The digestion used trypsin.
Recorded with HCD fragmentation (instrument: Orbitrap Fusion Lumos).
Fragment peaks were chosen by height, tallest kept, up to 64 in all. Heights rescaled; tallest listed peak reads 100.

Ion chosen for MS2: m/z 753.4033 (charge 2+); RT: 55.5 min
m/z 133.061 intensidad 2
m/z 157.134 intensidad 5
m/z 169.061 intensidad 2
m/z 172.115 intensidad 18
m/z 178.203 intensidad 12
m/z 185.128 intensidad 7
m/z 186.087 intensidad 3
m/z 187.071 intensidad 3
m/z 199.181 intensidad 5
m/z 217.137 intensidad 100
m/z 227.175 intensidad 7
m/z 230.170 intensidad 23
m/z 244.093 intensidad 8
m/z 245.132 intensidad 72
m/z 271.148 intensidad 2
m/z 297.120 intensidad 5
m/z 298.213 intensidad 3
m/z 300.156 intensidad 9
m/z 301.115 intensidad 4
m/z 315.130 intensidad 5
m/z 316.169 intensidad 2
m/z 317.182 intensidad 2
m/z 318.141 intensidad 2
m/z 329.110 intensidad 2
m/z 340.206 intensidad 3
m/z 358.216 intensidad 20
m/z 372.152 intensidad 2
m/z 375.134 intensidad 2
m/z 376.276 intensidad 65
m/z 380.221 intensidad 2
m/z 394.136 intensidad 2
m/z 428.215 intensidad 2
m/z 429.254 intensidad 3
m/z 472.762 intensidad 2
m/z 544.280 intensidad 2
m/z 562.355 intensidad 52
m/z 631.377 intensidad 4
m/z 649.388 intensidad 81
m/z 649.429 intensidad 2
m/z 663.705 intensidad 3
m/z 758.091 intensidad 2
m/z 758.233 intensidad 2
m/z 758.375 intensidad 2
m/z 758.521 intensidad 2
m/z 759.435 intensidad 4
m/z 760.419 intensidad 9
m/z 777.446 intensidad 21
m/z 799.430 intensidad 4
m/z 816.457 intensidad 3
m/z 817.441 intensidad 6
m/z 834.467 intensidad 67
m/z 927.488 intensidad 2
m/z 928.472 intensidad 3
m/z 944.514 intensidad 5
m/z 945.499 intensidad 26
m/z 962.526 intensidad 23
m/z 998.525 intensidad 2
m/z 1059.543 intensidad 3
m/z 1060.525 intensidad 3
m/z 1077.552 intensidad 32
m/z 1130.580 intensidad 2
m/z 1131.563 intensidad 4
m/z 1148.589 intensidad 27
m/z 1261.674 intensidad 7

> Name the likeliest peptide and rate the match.
MLLADQGQSWK(tmt)
Probability correct: 0.99

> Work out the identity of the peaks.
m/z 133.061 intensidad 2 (?)
m/z 157.134 intensidad 5 (internal LA-CO)
m/z 169.061 intensidad 2 (?)
m/z 172.115 intensidad 18 (?)
m/z 178.203 intensidad 12 (?)
m/z 185.128 intensidad 7 (internal LA)
m/z 186.087 intensidad 3 (internal QG)
m/z 187.071 intensidad 3 (internal AD)
m/z 199.181 intensidad 5 (internal LL-CO)
m/z 217.137 intensidad 100 (a2)
m/z 227.175 intensidad 7 (internal LL)
m/z 230.170 intensidad 23 (tag ion)
m/z 244.093 intensidad 8 (internal DQ)
m/z 245.132 intensidad 72 (b2)
m/z 271.148 intensidad 2 (?)
m/z 297.120 intensidad 5 (?)
m/z 298.213 intensidad 3 (internal LLA)
m/z 300.156 intensidad 9 (internal LAD)
m/z 301.115 intensidad 4 (internal DQG)
m/z 315.130 intensidad 5 (internal ADQ)
m/z 316.169 intensidad 2 (?)
m/z 317.182 intensidad 2 (?)
m/z 318.141 intensidad 2 (?)
m/z 329.110 intensidad 2 (?)
m/z 340.206 intensidad 3 (b3-H2O)
m/z 358.216 intensidad 20 (b3)
m/z 372.152 intensidad 2 (internal ADQG)
m/z 375.134 intensidad 2 (?)
m/z 376.276 intensidad 65 (y1)
m/z 380.221 intensidad 2 (?)
m/z 394.136 intensidad 2 (?)
m/z 428.215 intensidad 2 (internal LADQ)
m/z 429.254 intensidad 3 (b4)
m/z 472.762 intensidad 2 (y6-H2O++)
m/z 544.280 intensidad 2 (b5)
m/z 562.355 intensidad 52 (y2)
m/z 631.377 intensidad 4 (y3-H2O)
m/z 649.388 intensidad 81 (y3)
m/z 649.429 intensidad 2 (?)
m/z 663.705 intensidad 3 (?)
m/z 758.091 intensidad 2 (?)
m/z 758.233 intensidad 2 (?)
m/z 758.375 intensidad 2 (?)
m/z 758.521 intensidad 2 (?)
m/z 759.435 intensidad 4 (y4-H2O)
m/z 760.419 intensidad 9 (y4-NH3)
m/z 777.446 intensidad 21 (y4)
m/z 799.430 intensidad 4 (?)
m/z 816.457 intensidad 3 (y5-H2O)
m/z 817.441 intensidad 6 (y5-NH3)
m/z 834.467 intensidad 67 (y5)
m/z 927.488 intensidad 2 (?)
m/z 928.472 intensidad 3 (?)
m/z 944.514 intensidad 5 (y6-H2O)
m/z 945.499 intensidad 26 (y6-NH3)
m/z 962.526 intensidad 23 (y6)
m/z 998.525 intensidad 2 (?)
m/z 1059.543 intensidad 3 (y7-H2O)
m/z 1060.525 intensidad 3 (y7-NH3)
m/z 1077.552 intensidad 32 (y7)
m/z 1130.580 intensidad 2 (y8-H2O)
m/z 1131.563 intensidad 4 (y8-NH3)
m/z 1148.589 intensidad 27 (y8)
m/z 1261.674 intensidad 7 (y9)

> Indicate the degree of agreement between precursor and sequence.
Computed m/z 753.4028, giving +0.6 ppm error.

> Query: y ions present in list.
y1, y2, y3, y4, y5, y6, y7, y8 and y9.

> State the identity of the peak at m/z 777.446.
m/z 777.446 corresponds to y4, i.e. the last 4 residues (QSWK), charge 1+.